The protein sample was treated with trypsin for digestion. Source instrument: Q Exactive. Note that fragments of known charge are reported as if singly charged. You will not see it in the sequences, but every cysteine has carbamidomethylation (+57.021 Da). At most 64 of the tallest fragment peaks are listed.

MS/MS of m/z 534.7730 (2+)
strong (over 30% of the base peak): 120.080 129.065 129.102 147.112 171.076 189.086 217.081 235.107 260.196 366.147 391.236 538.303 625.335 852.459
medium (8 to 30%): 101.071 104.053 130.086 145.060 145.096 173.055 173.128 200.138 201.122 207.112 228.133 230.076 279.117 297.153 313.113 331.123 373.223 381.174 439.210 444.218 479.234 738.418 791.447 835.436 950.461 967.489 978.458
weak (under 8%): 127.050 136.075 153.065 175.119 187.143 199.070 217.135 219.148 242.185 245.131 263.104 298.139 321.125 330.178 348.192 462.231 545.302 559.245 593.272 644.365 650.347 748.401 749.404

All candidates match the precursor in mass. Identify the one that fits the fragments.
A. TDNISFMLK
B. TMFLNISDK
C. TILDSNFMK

A

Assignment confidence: very strong, 99%
Labelled peaks: {"104.053": "imm M", "120.080": "imm F", "129.102": "y1-H2O", "130.086": "y1-NH3", "147.112": "y1", "173.128": "int(IS-CO)", "189.086": "a2", "199.070": "b2-H2O", "200.138": "int(NI-CO)", "201.122": "int(IS)", "207.112": "int(SF-CO)", "217.081": "b2", "217.135": "int(ML-CO)", "228.133": "int(NI)", "230.076": "int(DN)", "235.107": "int(SF)", "242.185": "y2-H2O", "245.131": "int(ML)", "260.196": "y2", "279.117": "int(FM)", "313.113": "b3-H2O", "330.178": "int(ISF-H2O)", "331.123": "b3", "348.192": "int(ISF)", "366.147": "int(SFM)", "373.223": "y3-H2O", "391.236": "y3", "462.231": "int(NISF)", "538.303": "y4", "625.335": "y5", "738.418": "y6", "835.436": "y7-NH3", "852.459": "y7", "950.461": "y8-NH3", "967.489": "y8"}